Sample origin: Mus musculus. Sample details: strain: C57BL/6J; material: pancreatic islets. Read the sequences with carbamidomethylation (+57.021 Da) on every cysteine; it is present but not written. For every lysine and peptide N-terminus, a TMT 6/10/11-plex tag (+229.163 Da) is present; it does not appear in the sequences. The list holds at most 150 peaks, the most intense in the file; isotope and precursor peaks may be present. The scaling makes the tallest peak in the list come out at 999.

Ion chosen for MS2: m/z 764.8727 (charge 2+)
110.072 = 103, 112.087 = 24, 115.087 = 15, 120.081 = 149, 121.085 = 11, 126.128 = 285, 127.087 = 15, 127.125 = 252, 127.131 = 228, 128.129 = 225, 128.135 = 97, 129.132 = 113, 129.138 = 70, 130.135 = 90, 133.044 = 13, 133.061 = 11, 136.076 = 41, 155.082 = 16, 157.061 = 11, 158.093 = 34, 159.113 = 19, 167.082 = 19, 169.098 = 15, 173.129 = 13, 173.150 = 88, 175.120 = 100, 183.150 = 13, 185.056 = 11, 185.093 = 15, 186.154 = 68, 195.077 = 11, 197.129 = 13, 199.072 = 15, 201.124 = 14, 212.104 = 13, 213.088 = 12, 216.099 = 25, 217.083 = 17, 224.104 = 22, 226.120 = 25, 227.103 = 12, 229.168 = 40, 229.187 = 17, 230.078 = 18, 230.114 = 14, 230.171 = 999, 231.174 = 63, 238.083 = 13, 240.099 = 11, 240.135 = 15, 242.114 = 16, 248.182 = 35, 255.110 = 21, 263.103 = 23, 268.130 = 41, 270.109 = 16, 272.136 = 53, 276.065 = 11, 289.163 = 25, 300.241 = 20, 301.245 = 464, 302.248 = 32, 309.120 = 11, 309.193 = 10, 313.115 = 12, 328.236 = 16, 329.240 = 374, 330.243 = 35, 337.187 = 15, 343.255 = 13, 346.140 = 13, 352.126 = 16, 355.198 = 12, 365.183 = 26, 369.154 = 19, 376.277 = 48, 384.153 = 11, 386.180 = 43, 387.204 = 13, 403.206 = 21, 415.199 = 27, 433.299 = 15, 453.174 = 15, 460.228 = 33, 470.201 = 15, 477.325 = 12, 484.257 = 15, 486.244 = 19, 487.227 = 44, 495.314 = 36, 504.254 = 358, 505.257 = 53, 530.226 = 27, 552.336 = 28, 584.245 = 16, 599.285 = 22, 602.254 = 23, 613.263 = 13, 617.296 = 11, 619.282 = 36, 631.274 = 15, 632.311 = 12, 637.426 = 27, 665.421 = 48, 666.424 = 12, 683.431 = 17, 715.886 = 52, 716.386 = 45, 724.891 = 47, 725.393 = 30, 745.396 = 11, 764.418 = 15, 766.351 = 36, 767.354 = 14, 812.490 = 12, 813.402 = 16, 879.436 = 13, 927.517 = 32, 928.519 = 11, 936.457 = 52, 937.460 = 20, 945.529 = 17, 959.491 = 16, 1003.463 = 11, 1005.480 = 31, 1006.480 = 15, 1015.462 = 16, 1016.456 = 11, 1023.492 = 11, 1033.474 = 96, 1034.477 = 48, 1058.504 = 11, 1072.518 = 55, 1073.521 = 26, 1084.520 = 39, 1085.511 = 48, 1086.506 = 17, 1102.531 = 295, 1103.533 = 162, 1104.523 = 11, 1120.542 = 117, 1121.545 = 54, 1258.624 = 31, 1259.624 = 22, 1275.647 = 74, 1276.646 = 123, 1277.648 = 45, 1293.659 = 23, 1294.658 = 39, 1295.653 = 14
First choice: VPS(ph)GLFDTNNR
Reliability: confident
Molecular formula: C60[13C]4H103N17[15N]O23P
Error: +1.5 ppm
Cleavages seen: 8 of 10
Precursor neutral mass: 1527.731 Da
Identified fragments:
ion	m/z
immonium R-17	112.087
immonium F	120.081
immonium F M+1	121.085
tag reporter	126.128
tag reporter	127.125
tag reporter	127.131
tag reporter	128.129
tag reporter	128.135
tag reporter	129.132
tag reporter	129.138
tag reporter	130.135
y1-17	158.093
y1	175.120
internal DT-18	199.072
internal TN	216.099
internal DT	217.083
tag ion	230.171
tag ion M+1	231.174
internal FD	263.103
y2-17	272.136
y2	289.163
a1	301.245
a1 M+1	302.248
b1	329.240
b1 M+1	330.243
y3-17	386.180
y3	403.206
y4-18	486.244
y4-17	487.227
b3-98	495.314
y4	504.254
y4 M+1	505.257
b4-98	552.336
y5-17	602.254
y5	619.282
b5-98	665.421
b5-98 M+1	666.424
precursor-98(2+)	715.886
precursor-98(2+) M+1	716.386
b6-98	812.490
y7	879.436
b7-98	927.517
b7-98 M+1	928.519
y8	936.457
y8 M+1	937.460
y9-98	1005.480
y9-98 M+1	1006.480
y10-98	1102.531
y10-98 M+1	1103.533
y10-98 M+2	1104.523